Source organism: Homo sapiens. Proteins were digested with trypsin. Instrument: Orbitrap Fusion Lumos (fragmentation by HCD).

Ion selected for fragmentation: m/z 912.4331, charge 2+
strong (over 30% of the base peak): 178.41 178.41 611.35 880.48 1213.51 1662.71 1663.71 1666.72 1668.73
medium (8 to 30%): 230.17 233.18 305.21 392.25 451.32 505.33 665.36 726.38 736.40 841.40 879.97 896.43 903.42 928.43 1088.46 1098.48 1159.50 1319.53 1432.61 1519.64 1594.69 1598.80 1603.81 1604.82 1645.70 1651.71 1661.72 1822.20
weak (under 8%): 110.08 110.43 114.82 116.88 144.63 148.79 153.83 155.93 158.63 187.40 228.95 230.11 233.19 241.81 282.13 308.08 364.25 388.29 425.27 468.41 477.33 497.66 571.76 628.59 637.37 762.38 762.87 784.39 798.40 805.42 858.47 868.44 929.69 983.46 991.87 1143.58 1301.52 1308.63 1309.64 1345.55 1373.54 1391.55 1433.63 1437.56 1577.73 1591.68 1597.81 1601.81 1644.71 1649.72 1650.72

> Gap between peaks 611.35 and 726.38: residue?
The interval measures 115.03 and matches aspartate (D), residue mass 115.03.

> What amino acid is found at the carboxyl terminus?
Lysine (K).

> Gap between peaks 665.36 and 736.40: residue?
The residue mass of alanine (A) is 71.04, which matches the gap of 71.04.

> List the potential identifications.
1. [+304.2071]-SLC[+57.0215]AC[+57.0215]SDDC[+57.0215]K[+304.2071] - near certain, 99%

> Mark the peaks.
305.21: intact tag, 364.25: a1, 392.25: b1, 451.32: y1, 477.33: a2, 505.33: b2, 611.35: y2, 637.37: a3, 665.36: b3, 726.38: y3, 736.40: b4, 841.40: y4, 896.43: b5, 903.42: precursor-H2O^2, 928.43: y5, 983.46: b6, 1088.46: y6, 1098.48: b7, 1159.50: y7, 1213.51: b8, 1301.52: y8-H2O, 1319.53: y8, 1345.55: a9, 1373.54: b9, 1432.61: y9

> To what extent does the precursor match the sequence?
The theoretical value, m/z 912.4327, yields a relative error of +0.4 ppm.